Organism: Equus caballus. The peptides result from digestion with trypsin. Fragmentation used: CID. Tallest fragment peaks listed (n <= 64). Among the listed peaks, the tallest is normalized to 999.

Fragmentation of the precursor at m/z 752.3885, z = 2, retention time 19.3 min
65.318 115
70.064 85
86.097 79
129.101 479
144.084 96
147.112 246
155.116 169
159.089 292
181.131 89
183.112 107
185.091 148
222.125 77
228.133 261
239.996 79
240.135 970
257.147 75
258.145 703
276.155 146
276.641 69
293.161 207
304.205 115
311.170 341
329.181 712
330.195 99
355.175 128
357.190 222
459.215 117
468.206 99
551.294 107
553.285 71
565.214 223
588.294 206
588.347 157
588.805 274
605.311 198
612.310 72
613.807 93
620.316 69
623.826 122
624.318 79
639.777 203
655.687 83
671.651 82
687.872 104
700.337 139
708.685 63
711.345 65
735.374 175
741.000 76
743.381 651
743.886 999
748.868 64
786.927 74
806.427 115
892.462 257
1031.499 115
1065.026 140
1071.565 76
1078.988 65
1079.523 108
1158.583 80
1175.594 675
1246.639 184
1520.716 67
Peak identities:
147.112  y1
276.155  y2
605.311  y5
892.462  y8
1175.594  y10
588.294  y10^2+
1246.639  y11
623.826  y11^2+
687.872  y12^2+
258.145  b2
329.181  b3
612.310  b5
129.101  y1-H2O
1158.583  y10-NH3
240.135  b2-H2O
311.170  b3-H2O
743.381  prec-H2O^2+
743.886  prec-NH3^2+
355.175  int APW
70.064  P immonium
86.097  L/I immonium
159.089  W immonium
Best hit: EKAPWSSLSIEEK - 99%
Mods: none
Elemental formula: C67H106N16O23
Share of listed intensity explained: 61%
From protein: Cytochrome c oxidase subunit 4 isoform 1, mitochondrial (COX4I1, F6ZKC8)
Location: 222-234
Taxon: Equus caballus
Precursor neutral mass: 1502.762 Da